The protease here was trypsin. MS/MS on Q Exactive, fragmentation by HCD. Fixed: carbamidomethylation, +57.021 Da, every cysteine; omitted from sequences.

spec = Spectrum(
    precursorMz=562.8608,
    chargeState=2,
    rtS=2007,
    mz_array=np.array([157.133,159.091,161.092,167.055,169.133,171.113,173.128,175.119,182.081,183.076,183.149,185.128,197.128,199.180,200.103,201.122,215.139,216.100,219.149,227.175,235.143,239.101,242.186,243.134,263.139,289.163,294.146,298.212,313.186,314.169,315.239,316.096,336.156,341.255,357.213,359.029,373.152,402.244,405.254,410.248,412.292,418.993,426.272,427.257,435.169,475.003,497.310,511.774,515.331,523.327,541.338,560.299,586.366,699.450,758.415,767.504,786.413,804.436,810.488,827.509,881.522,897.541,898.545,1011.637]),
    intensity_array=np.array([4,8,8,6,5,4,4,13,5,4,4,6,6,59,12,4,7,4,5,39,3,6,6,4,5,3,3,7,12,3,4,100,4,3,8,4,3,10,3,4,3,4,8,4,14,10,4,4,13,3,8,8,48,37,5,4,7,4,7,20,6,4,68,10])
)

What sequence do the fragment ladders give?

The precursor appears at m/z 562.8608 with charge 2+; its neutral mass is 1123.707 Da.

y series | from C-terminus | start H2O + H+ (19.018):
y1 175.119: +156.101 = R
y2 289.163: +114.044 = N
y3 402.244: +113.081 = L/I
y4 515.331: +113.087 = L/I
y5 586.366: +71.035 = A
y6 699.450: +113.084 = L/I
y7 827.509: +128.059 = Q
y8 898.545: +71.036 = A
y9 1011.637: +113.092 = L/I
Last y ion to MH+: 113.08 = L/I

b series, read from the N-terminus, starting from a proton (1.007):
b2 227.175: +226.168 = perhaps L/I + L/I
b3 298.212: +71.037 = A
b4 426.272: +128.060 = Q

The peptide assignment is ILAQIAILNR, for which the calculated mass is 1123.708 Da. Telling L from I takes more than these masses.

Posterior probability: 99%
Explained peaks: 157.133 is int LA-CO, 175.119 is y1, 185.128 is int LA, 199.180 is a2, 200.103 is int AQ, 227.175 is b2, 289.163 is y2, 298.212 is b3, 313.186 is int LAQ, 402.244 is y3, 426.272 is b4, 515.331 is y4, 586.366 is y5, 699.450 is y6, 810.488 is y7-NH3, 827.509 is y7, 881.522 is y8-NH3, 898.545 is y8, 1011.637 is y9